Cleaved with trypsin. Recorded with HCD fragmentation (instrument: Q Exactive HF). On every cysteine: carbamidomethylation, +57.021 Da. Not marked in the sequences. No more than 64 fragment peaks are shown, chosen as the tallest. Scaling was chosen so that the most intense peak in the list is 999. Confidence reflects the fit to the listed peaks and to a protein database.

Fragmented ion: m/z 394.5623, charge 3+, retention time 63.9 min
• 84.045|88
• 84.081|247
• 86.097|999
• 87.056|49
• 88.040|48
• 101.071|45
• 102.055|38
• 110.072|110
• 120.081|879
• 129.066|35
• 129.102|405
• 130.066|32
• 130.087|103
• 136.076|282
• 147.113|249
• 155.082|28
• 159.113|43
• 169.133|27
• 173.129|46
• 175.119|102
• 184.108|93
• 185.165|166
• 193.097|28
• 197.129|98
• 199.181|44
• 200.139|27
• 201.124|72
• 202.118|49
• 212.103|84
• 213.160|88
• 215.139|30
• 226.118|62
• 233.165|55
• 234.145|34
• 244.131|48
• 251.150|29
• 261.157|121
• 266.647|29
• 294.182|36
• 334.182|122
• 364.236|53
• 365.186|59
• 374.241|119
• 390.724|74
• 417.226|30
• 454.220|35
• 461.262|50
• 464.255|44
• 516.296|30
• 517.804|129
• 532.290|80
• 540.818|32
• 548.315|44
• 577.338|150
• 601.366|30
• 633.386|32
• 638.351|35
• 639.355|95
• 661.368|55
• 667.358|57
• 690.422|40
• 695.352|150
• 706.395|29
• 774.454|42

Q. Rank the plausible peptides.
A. FLRDYILNK, firm, 99%

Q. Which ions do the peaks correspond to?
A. 84.081: immonium K-NH3 | 86.097: immonium L/I | 87.056: immonium N | 88.040: immonium D | 120.081: immonium F | 129.102: y1-H2O | 130.087: y1-NH3 | 136.076: immonium Y | 147.113: y1 | 233.165: a2 | 244.131: y2-NH3 | 261.157: b2 | 266.647: b4++ | 374.241: y3 | 461.262: b7++ | 517.804: y8++ | 532.290: b4 | 667.358: a5 | 695.352: b5

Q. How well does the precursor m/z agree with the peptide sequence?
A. Theoretical m/z = 394.5608, thus error = +3.9 ppm.

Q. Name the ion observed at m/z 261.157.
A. m/z 261.157 is b2: the first 2 residues (FL), charge 1+.